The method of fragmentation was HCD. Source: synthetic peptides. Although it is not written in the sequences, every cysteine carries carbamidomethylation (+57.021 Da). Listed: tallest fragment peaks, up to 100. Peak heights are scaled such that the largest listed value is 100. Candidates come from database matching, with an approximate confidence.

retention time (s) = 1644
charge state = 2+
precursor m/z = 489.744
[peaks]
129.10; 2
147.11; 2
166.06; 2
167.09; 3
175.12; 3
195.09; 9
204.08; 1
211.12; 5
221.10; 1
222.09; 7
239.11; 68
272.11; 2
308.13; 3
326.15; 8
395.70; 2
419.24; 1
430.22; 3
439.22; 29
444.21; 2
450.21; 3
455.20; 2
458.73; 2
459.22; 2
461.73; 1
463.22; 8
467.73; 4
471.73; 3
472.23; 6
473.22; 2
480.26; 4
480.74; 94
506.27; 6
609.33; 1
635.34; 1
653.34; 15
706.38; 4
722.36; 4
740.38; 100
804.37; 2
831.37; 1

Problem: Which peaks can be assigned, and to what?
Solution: 175.12: y1, 419.24: y3, 506.27: y4, 653.34: y5, 740.38: y6, 439.22: y7^2, 239.11: b2, 326.15: b3, 473.22: b4, 804.37: b7, 635.34: y5-18, 722.36: y6-18, 430.22: y7-18^2, 221.10: b2-18, 308.13: b3-18, 455.20: b4-18, 211.12: a2, 480.74: precursor-18^2

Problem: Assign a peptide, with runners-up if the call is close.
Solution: THSFSMLR
P(correct): 0.99
Runners-up: none in contention

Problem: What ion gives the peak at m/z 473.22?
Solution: For m/z 473.22, the assignment is b4: the first 4 residues (THSF), charge 1+.

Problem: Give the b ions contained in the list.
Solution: b2, b3, b4 and b7.

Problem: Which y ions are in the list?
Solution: y1, y3, y4, y5, y6 and y7.